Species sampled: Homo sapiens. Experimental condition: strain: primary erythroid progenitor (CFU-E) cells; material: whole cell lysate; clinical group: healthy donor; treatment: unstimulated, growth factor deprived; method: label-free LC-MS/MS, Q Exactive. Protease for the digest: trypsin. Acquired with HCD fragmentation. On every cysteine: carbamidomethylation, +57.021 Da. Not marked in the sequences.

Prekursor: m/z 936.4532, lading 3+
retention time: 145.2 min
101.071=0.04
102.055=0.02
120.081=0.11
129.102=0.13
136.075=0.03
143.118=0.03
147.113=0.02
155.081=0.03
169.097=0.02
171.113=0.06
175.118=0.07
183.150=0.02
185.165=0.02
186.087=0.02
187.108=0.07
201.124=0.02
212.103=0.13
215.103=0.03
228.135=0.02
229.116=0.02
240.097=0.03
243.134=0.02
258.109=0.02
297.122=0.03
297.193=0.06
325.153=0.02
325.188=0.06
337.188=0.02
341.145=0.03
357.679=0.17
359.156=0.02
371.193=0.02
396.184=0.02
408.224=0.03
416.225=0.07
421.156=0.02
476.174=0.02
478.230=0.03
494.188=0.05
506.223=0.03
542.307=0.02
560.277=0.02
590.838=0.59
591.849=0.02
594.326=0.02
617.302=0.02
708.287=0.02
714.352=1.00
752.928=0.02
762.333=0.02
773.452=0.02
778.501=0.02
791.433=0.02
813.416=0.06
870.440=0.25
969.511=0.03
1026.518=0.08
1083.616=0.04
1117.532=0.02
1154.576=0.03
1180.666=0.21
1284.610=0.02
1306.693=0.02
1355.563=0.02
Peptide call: DVSGFSDPYCLLGIEQGVGVPGGSPGSR
Confidence: secure
Modifications: only the fixed ones; Molecular formula: C121H187N33O42S; Monoisotopic mass: 2806.3232 Da; Intensity explained: 61%; Bond coverage: 14 of 27; Taxon: Homo sapiens; Precursor neutral mass: 2806.338 Da
Peak assignments: 101.071 = imm. Q | 102.055 = imm. E | 120.081 = imm. F | 136.075 = imm. Y | 143.118 = internal LG-CO | 155.081 = internal PG | 171.113 = internal LG | 175.118 = y1 | 186.087 = internal QG | 187.108 = a2 | 212.103 = internal PGG | 215.103 = b2 | 240.097 = internal EQ-H2O | 243.134 = internal IE | 258.109 = internal EQ | 341.145 = b4-H2O | 357.679 = y8++ | 359.156 = b4 | 371.193 = internal IEQ | 396.184 = internal PGGSP | 416.225 = y4 | 421.156 = internal PYC | 478.230 = a5 | 506.223 = b5 | 560.277 = y6 | 617.302 = y7 | 708.287 = b7 | 714.352 = y8 | 813.416 = y9 | 870.440 = y10 | 969.511 = y11 | 1026.518 = y12 | 1154.576 = y13